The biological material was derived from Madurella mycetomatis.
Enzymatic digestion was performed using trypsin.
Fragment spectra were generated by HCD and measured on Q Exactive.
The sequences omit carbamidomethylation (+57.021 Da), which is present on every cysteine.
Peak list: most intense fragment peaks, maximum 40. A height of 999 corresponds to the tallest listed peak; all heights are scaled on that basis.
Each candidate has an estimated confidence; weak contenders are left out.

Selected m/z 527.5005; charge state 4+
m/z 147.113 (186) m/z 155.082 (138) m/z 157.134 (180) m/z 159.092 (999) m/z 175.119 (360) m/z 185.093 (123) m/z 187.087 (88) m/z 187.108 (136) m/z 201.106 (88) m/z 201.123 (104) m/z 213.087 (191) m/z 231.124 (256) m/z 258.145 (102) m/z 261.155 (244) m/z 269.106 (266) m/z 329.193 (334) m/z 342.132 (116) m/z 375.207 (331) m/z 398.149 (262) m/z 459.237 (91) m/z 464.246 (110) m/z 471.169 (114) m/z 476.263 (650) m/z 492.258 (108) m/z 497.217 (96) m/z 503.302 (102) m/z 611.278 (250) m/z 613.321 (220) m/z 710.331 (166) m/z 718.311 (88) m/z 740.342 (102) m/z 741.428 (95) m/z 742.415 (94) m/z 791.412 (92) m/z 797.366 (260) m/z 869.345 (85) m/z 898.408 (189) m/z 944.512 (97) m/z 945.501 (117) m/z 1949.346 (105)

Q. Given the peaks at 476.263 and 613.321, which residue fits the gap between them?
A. Delta = 137.058; match: histidine (H) (residue mass 137.059).

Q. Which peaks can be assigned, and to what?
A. 175.119 y(1) +R, 476.263 y(4) +PGF, 613.321 y(5) +H, 269.106 b(2) +MH, 398.149 b(3) +E, 497.217 b(4) +V, 710.331 b(6) +NV, 459.237 y(4)-NH3, 797.366 y(13)-NH3²⁺, 155.082 internal PG, 185.093 internal PD-CO, 213.087 internal PD, 258.145 internal EK, 342.132 internal PDE, 471.169 internal PDEE, 492.258 internal EKHP, 159.092 W immonium

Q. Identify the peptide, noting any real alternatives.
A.
* MHEVNVWPDEEKHPGFR: 99%

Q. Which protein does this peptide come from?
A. Isopenicillin N synthase (MMYC01_200574, A0A175WGJ3), residues 123 to 139.

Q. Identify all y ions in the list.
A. y1, y4 and y5.

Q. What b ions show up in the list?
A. b2, b3, b4 and b6.